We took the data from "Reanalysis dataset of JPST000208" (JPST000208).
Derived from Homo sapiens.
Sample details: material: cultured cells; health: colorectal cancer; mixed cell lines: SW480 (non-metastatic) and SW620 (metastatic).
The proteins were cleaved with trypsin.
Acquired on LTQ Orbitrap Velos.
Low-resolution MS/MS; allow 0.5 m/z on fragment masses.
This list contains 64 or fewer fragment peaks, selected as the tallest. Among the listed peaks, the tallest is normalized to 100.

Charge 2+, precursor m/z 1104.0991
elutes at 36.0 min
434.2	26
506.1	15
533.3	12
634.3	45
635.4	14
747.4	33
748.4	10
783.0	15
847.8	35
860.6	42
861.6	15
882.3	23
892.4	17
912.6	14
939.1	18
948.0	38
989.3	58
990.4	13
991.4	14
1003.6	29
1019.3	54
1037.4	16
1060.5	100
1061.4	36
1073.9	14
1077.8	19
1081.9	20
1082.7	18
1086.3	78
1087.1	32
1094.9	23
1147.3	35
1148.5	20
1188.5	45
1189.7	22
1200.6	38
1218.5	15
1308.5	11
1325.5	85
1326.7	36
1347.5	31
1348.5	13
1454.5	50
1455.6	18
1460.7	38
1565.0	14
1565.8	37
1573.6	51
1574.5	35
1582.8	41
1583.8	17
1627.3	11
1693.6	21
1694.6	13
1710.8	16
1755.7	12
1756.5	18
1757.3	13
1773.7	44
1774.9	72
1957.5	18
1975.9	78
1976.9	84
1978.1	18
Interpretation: ALQALQQEHKAEIITVSDGR
Conf.: 0.99
Close rivals: none
Mods: none
Monoisotopic mass: 2206.1706 Da
Precursor error: +5.9 ppm
Backbone bonds with an ion: 15 of 19
Source protein: Vacuolar protein-sorting-associated protein 25 (VPS25, Q9BRG1)
Neutral mass: 2206.184 Da
Order taken from the database: A1-Q3, S17-D18, G19-R20
Fragment ions: 434.2 y(4)+ | 533.3 y(5)+ | 634.3 y(6)+ | 635.4 y(6)+ isotope | 747.4 y(7)+ | 748.4 y(7)+ isotope | 860.6 y(8)+ | 861.6 y(8)+ isotope | 882.3 b(8)+ | 912.6 y(16)++ | 948.0 y(17)++ | 989.3 y(9)+ | 990.4 y(9)+ isotope | 991.4 a(9)+ | 1019.3 b(9)+ | 1060.5 y(10)+ | 1061.4 y(10)+ isotope | 1094.9 precursor-H2O++ | 1147.3 b(10)+ | 1188.5 y(11)+ | 1200.6 b(11)-H2O+ | 1218.5 b(11)+ | 1308.5 y(12)-NH3+ | 1325.5 y(12)+ | 1326.7 y(12)+ isotope | 1347.5 b(12)+ | 1348.5 b(12)+ isotope | 1454.5 y(13)+ | 1455.6 y(13)+ isotope | 1460.7 b(13)+ | 1573.6 b(14)+ | 1574.5 b(14)+ isotope | 1582.8 y(14)+ | 1583.8 y(14)+ isotope | 1693.6 y(15)-NH3+ | 1694.6 y(15)-NH3+ isotope | 1710.8 y(15)+ | 1755.7 b(16)-H2O+ | 1773.7 b(16)+ | 1975.9 b(18)+ | 1976.9 b(18)+ isotope